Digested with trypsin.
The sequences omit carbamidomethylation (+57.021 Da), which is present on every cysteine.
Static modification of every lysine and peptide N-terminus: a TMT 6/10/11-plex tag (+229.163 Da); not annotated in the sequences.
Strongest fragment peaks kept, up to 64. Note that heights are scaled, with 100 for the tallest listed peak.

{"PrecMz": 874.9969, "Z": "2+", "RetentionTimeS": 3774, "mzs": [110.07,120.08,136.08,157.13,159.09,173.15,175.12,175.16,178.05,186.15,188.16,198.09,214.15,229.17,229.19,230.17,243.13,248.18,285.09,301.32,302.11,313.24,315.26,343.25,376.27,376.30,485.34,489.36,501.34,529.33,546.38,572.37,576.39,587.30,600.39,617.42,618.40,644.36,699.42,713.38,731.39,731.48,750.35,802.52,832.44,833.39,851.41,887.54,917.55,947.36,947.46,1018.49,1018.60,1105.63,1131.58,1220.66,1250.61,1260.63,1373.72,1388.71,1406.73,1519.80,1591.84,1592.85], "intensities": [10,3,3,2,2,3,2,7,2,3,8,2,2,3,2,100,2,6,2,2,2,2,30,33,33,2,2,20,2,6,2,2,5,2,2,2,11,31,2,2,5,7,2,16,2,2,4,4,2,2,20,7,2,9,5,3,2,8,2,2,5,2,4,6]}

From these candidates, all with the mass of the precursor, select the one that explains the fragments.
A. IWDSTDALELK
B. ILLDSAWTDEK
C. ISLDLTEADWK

A fits best.

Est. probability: 99%
Peak labels: imm W = 159.09, cleaved tag = 230.17, internal-LE = 243.13, internal-WD = 302.11, a1 = 315.26, b1 = 343.25, y1 = 376.27, y2 = 489.36, a2 = 501.34, b2 = 529.33, y3-H2O = 600.39, y3 = 618.40, b3 = 644.36, b4-H2O = 713.38, b4 = 731.39, y4 = 731.48, y5 = 802.52, b5 = 832.44, y6 = 917.55, b6 = 947.46, b7 = 1018.49, y7 = 1018.60, y8 = 1105.63, b8 = 1131.58, y9 = 1220.66, b9 = 1260.63, b10 = 1373.72, y10-H2O = 1388.71, y10 = 1406.73